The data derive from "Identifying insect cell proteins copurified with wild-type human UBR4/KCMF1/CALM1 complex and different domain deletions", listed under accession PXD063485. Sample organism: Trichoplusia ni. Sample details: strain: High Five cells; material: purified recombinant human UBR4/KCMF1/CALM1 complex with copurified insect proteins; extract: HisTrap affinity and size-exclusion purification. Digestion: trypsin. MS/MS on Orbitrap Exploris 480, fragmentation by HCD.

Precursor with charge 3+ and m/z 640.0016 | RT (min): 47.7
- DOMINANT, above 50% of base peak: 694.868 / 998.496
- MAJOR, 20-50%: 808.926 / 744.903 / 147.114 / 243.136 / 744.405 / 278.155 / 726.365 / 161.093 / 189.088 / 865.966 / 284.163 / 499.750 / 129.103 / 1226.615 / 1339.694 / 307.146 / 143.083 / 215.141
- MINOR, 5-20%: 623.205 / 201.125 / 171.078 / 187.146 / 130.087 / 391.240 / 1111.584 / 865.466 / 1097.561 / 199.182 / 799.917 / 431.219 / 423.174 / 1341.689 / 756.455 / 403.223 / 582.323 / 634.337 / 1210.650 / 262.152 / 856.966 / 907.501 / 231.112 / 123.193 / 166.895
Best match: STLEVPERVLNSSDIMK
Estimated confidence: 90%
PTMs: none
Elemental formula: C81H140N22O29S
Calculated mass: 1916.9877 Da
Explained intensity: 61%
Bond coverage: 7 of 16
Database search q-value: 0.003
Source protein: Kinesin-like protein KIF20B isoform X1 (LOC113499871, A0A7E5W7P1)
Neutral mass: 1916.983 Da
Stretches of unproven order: S1-T2, P6-D14
Labelled peaks:
mz,ion
129.103,y1-H2O
130.087,y1-NH3
147.114,y1
161.093,a2
171.078,b2-H2O
187.146,int. TL-CO
189.088,b2
215.141,int. TL
243.136,int. LE
278.155,y2
284.163,b3-H2O
391.240,y3
403.223,a4
431.219,b4
634.337,precursor-NH3+++
694.868,y12++
744.405,y13++
744.903,y13++ M+1
799.917,y14-H2O++
808.926,y14++
865.466,y15++